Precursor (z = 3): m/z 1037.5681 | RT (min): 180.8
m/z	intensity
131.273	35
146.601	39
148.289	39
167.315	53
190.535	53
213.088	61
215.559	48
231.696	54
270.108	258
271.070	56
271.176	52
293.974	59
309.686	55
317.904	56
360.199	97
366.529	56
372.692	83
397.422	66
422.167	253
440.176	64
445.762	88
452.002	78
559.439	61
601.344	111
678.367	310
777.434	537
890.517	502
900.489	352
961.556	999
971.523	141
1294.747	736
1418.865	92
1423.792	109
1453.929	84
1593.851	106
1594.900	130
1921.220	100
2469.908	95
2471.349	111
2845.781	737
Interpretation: (+229.16)-EYGVVLAPDGSTVAVEPLLAGLEAGLQGR
How sure: 90%
Alternative assignments: none in contention
Molecular formula: C136[13C]4H229N34[15N]O44
Intensity explained: 60%
Backbone bonds with an ion: 10 of 28
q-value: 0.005
Protein's organism: Homo sapiens
Residues whose order the peaks leave open: E1-V4, P8-V15, P17-L19, G21-E23, A24-L26, Q27-R29
Annotation: 360.20 [y3 +QGR], 601.34 [y6 +AGL], 900.49 [y9 +GLE], 971.52 [y10 +A], 1294.75 [y13 +PLL], 1423.79 [y14 +E], 678.37 [b4], 777.43 [b5 +V], 890.52 [b6 +L], 961.56 [b7 +A], 213.09 [int. PD], 270.11 [int. PDG]

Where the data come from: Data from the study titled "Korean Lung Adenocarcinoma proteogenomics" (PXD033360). This one is from Homo sapiens. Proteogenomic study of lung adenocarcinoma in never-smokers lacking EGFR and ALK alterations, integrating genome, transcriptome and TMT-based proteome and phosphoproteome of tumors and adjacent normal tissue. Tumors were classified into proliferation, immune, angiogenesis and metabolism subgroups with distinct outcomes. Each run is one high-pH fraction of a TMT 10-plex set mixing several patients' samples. For digestion, trypsin was used. Acquired on Q Exactive with HCD.